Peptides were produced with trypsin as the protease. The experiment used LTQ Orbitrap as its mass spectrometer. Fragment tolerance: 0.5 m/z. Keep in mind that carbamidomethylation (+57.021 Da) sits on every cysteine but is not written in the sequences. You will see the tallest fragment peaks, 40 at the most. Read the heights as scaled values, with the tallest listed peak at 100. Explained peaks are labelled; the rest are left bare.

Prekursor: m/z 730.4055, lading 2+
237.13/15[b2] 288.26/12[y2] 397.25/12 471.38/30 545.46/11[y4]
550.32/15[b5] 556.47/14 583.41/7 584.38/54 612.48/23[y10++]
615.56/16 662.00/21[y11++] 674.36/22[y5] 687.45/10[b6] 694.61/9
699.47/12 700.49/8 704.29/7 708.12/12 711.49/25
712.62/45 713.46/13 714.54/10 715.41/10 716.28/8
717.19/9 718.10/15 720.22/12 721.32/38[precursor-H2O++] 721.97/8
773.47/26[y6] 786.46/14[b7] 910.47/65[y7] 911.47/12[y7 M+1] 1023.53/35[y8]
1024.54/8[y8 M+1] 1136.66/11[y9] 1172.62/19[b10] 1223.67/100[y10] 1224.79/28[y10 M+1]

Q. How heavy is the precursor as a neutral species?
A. First m/z − 1.00728, then × 2: 1458.796 Da.

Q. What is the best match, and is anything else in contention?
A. HVSILHVEQELR
Reliability: confident, 99%
Runners-up: none found

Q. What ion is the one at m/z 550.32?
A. Ion: b5. m/z: 550.32. Corresponds to the first 5 residues (HVSIL), charge 1+.

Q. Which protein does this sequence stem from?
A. Protein GCN20 (GCN20, P43535), residues 255 to 266.